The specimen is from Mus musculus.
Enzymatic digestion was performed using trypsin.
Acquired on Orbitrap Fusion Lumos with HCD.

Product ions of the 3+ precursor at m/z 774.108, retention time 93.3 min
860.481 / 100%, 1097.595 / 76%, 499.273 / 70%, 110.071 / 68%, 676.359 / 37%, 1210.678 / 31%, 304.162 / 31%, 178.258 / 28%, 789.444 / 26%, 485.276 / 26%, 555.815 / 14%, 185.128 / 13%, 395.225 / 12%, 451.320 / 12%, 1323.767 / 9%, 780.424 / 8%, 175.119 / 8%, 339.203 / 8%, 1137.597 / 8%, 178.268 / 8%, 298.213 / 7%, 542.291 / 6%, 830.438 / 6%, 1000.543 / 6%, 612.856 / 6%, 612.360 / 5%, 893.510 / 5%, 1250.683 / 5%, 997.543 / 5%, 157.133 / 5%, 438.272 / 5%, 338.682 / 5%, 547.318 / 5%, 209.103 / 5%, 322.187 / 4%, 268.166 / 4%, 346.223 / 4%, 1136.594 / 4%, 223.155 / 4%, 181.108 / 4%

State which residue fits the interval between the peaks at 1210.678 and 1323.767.
Difference 113.089, in line with leucine or isoleucine (L/I) (residue mass 113.084).

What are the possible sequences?
(+304.21)-GNAELAHILPGLAVLGADER, firm

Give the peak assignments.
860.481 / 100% b6, 1097.595 / 76% y11, 499.273 / 70% b7 2+, 110.071 / 68% imm. H, 676.359 / 37% b4, 1210.678 / 31% y12, 304.162 / 31% y2, 178.258 / 28% unknown, 789.444 / 26% b5, 485.276 / 26% unknown, 555.815 / 14% b8 2+, 185.128 / 13% internal-LA, 395.225 / 12% unknown, 451.320 / 12% unknown, 1323.767 / 9% y13, 780.424 / 8% unknown, 175.119 / 8% y1, 339.203 / 8% internal-PGLA, 1137.597 / 8% unknown, 178.268 / 8% unknown, 298.213 / 7% unknown, 542.291 / 6% unknown, 830.438 / 6% y8, 1000.543 / 6% y10, 612.856 / 6% b9 2+ 13C, 612.360 / 5% b9 2+, 893.510 / 5% unknown, 1250.683 / 5% unknown, 997.543 / 5% b7, 157.133 / 5% internal-LA-CO, 438.272 / 5% internal-PGLAV, 338.682 / 5% unknown, 547.318 / 5% b3, 209.103 / 5% internal-AH, 322.187 / 4% internal-LAH, 268.166 / 4% internal-LPG, 346.223 / 4% unknown, 1136.594 / 4% unknown, 223.155 / 4% unknown, 181.108 / 4% internal-AH-CO

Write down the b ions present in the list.
b3, b4, b5, b6, b7, b8 and b9.